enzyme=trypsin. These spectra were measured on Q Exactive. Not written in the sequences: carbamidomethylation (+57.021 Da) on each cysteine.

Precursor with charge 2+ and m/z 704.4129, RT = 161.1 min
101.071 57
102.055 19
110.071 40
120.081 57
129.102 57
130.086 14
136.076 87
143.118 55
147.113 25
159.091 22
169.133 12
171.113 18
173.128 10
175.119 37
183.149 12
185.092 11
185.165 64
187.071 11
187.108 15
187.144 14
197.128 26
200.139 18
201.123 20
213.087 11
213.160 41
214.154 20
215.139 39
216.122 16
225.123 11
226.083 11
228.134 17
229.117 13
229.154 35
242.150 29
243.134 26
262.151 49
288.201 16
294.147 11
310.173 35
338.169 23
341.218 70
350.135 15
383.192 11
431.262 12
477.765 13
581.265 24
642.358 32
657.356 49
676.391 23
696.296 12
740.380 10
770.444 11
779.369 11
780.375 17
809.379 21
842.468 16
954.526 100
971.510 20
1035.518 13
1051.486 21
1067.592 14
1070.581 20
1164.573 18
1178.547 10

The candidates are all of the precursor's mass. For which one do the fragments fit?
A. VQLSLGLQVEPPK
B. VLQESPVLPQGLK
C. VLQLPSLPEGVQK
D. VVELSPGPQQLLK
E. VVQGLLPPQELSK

Chosen: C (VLQLPSLPEGVQK). Matched b and y ions by option: 4 for A, 4 for B, 8 for C, 1 for D and 1 for E.

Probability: 99%
Assigned peaks: imm. Q (101.071) | imm. E (102.055) | y1-H2O (129.102) | y1-NH3 (130.086) | y1 (147.113) | a2 (185.165) | b2 (213.160) | b3 (341.218) | int PEGV (383.192) | y4 (431.262) | y9++ (477.765) | y6 (657.356) | y7 (770.444) | y9 (954.526)